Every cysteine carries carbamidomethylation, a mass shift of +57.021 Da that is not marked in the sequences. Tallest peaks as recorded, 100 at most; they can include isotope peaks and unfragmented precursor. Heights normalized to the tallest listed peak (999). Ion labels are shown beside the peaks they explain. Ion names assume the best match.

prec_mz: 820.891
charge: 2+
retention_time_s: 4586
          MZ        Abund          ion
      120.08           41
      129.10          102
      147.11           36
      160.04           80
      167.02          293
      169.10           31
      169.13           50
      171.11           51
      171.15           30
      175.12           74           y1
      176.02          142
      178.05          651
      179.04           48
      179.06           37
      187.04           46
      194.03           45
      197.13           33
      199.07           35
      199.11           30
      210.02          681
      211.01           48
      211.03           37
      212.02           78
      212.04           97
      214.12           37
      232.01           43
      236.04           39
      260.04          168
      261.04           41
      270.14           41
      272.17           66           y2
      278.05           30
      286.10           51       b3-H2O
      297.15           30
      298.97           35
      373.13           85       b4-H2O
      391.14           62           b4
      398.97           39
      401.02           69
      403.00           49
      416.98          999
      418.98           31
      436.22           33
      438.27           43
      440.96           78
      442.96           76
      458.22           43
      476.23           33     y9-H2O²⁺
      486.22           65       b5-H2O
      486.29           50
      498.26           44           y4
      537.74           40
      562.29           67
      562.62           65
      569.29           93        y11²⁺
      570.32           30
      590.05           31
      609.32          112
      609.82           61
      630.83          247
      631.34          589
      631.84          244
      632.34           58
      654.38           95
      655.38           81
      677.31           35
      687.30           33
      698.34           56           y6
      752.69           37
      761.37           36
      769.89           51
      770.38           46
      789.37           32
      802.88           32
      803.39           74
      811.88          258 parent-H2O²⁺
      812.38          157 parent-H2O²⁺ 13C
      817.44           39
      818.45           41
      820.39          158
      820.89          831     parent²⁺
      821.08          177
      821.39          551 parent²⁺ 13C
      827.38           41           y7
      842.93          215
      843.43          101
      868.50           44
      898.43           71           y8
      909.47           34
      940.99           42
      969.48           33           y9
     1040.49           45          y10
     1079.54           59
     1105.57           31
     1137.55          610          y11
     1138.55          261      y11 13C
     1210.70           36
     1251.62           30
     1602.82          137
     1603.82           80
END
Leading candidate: SSESLPAAAEEAPEPR - very strong, 99%
Modifications: none
Chemical formula: C68H109N19O28
Share of listed intensity explained: 30%
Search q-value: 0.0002
Species: Homo sapiens
Residues the ladder does not order: S1-S4, E11-A12, P13-E14

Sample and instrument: Organisms in this study: Homo sapiens and Mus musculus. Peptides were generated by digestion with trypsin. The mass spectrometer was Q Exactive.